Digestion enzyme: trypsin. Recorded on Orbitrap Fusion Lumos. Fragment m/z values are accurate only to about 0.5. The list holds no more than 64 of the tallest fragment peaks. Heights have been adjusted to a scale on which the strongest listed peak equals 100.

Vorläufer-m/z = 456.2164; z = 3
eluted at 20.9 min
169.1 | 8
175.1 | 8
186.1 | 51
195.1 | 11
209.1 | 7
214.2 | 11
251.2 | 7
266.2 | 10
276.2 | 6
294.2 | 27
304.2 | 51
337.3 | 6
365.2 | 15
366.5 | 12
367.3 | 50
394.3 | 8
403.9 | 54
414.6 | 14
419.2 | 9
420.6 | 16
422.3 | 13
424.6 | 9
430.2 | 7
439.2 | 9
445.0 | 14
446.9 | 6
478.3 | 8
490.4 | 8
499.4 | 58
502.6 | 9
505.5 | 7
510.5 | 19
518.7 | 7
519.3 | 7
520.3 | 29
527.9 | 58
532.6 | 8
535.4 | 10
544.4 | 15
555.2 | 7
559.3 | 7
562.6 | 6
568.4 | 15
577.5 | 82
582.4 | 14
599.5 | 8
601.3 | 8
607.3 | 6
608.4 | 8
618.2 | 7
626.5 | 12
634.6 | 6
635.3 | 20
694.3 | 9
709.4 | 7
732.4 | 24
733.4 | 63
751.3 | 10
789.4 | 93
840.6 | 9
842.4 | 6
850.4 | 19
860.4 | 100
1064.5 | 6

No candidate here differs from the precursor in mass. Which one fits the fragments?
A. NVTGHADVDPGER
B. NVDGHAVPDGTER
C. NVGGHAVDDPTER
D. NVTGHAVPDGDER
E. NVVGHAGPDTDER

Candidate E. b and y ion matches: 8 for A, 9 for B, 12 for C, 9 for D and 17 for E.

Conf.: 99%
Explained peaks: 860.4 -> y8 | 789.4 -> y7 | 577.5 -> y11²⁺ | 527.9 -> y10²⁺ | 499.4 -> y9²⁺ | 304.2 -> y2 | 186.1 -> a2 | 520.3 -> y4 | 732.4 -> y6 or b8 | 635.3 -> y5 or b7 | 568.4 -> y11-H2O²⁺ | 366.5 -> y6²⁺ or b8²⁺ | 214.2 -> b2 | 419.2 -> y3 | 424.6 -> b9²⁺ | 532.6 -> b11²⁺ | 175.1 -> y1 | 842.4 -> y8-H2O